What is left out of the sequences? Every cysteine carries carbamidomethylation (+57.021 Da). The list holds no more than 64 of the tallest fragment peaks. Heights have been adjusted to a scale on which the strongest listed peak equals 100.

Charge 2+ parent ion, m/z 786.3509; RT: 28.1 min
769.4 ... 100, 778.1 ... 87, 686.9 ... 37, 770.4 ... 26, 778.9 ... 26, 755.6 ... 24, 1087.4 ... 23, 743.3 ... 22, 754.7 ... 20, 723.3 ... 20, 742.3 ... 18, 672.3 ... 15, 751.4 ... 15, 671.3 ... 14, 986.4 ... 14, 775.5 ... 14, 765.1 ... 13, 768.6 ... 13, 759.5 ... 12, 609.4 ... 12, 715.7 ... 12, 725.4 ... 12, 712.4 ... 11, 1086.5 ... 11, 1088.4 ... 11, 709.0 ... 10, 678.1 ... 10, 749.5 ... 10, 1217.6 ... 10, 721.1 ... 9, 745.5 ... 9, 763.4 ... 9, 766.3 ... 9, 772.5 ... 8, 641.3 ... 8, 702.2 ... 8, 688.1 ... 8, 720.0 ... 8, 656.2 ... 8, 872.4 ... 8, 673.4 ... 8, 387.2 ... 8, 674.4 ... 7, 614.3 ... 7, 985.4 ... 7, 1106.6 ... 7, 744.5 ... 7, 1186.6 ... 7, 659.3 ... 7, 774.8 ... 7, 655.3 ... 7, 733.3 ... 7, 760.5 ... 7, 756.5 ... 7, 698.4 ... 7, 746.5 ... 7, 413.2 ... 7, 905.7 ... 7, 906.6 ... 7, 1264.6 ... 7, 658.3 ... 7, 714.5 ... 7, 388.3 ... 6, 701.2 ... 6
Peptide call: AEWVTNEAGFSHSH
Confidence: 99%
Modifications: none
Calculated monoisotopic mass: 1570.6801 Da
Mass error: +4.6 ppm
Peptide ends: one end was not made by the enzyme
Peaks accounted for: y5+ = 614.3 | y6+ = 671.3 | y7+ = 742.3 | y9+ = 985.4 | y10+ = 1086.5 | b3+ = 387.2 | b6+ = 701.2 | b13++ = 709.0 | b10-H2O+ = 1087.4 | b10-H2O+ isotope = 1088.4

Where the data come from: Sample conditions: run type: standard; material: synthetic tryptic peptide pool. Mass spectrometer Orbitrap Fusion ETD, fragmentation CID. Fragment masses are of low resolution, good to about 0.5 m/z. Origin: chemical peptide synthesis.